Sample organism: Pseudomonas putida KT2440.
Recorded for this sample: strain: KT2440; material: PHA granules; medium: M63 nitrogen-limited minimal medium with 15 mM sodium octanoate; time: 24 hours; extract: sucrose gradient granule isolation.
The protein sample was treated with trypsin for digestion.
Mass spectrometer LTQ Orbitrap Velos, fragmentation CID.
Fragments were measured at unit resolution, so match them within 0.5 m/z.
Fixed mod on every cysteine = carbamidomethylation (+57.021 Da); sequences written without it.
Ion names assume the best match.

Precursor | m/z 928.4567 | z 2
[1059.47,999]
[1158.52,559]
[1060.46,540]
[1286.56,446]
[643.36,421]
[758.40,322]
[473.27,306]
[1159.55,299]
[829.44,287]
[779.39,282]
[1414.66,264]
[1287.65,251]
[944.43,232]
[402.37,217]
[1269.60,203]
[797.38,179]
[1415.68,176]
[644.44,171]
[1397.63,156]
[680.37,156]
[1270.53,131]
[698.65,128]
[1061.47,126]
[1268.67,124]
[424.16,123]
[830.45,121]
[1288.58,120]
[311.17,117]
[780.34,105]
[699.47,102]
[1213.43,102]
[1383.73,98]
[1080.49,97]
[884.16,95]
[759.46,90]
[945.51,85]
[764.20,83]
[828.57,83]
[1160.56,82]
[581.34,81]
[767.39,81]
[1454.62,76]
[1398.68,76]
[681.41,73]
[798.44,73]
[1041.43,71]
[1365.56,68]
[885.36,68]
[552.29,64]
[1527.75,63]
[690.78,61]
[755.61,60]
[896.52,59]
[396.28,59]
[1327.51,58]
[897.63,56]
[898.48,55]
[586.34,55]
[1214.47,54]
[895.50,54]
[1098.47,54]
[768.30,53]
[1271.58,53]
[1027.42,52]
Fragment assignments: {"y4": 402.37, "y5": 473.27, "y6": 586.34, "y7": 643.36, "y8": 758.40, "y9": 829.44, "y10": 944.43, "y11": 1059.47, "y12": 1158.52, "y13": 1286.56, "y14": 1414.66, "y15": 1527.75, "y17²⁺": 828.57, "b8": 797.38, "b10": 1027.42, "b11": 1098.47, "b12": 1213.43, "b13": 1270.53, "b14": 1383.73, "b15": 1454.62, "y11-H2O": 1041.43, "y13-H2O": 1268.67, "y13-NH3": 1269.60, "y14-NH3": 1397.63, "b4-H2O": 311.17, "b5-H2O": 424.16, "b6-H2O": 552.29, "b7-H2O": 680.37, "b8-H2O": 779.39, "b9-NH3": 895.50, "b11-H2O": 1080.49, "b14-H2O": 1365.56, "y7 13C": 644.44, "y8 13C": 759.46, "b8 13C": 798.44, "y9 13C": 830.45, "y10 13C": 945.51, "y11 13C": 1060.46, "y12 13C": 1159.55, "b12 13C": 1214.47, "b13 13C": 1271.58, "y13 13C": 1287.65, "y14-NH3 13C": 1398.68, "y14 13C": 1415.68}
Rank 1: EAGALQQVDDADGLAGAVR
Probability correct: 99%
Chemical formula: C76H126N24O30
Calculated mass: 1854.9072 Da
Mass error: -4.5 ppm
Share of listed intensity explained: 84%
Bonds covered: 13 of 18
Order not shown by the fragments: E1-A2, G3-A4, G16-R19